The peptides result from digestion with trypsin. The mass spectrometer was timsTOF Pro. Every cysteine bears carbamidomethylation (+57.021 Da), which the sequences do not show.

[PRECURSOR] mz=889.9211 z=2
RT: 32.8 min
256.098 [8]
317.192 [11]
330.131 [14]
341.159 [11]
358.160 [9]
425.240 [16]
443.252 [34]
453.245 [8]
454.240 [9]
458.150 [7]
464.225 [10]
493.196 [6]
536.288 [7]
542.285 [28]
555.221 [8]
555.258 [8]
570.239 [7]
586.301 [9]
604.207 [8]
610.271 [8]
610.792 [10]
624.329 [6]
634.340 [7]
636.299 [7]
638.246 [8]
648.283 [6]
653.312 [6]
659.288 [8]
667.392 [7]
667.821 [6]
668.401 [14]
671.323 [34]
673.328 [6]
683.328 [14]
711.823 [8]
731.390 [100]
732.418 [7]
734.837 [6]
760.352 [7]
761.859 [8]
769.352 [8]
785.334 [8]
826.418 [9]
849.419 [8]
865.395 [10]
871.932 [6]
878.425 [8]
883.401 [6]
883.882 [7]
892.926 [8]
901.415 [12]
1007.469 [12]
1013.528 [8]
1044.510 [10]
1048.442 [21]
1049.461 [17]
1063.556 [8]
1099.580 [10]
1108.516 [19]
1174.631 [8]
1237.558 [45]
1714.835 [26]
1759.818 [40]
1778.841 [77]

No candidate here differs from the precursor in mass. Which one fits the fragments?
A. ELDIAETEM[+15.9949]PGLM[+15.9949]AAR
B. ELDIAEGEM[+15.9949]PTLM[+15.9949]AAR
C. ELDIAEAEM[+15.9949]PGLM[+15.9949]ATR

Candidate A: ELDIAETEM[+15.9949]PGLM[+15.9949]AAR. Per candidate, the matched b and y ions number 13 for A, 7 for B and 5 for C.

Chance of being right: 99%
Peak labels: 317.192 y3 | 358.160 b3 | 464.225 y4 | 542.285 b5 | 610.271 y11-H2O(2+) | 634.340 y6 | 653.312 b6-H2O | 667.392 y7-CH4SO | 671.323 b6 | 731.390 y7 | 760.352 y14-NH3(2+) | 878.425 y8 | 883.401 b8-H2O | 901.415 b8 | 1007.469 y9 | 1044.510 y10-CH4SO | 1048.442 b9 | 1108.516 y10 | 1237.558 y11 | 1778.841 p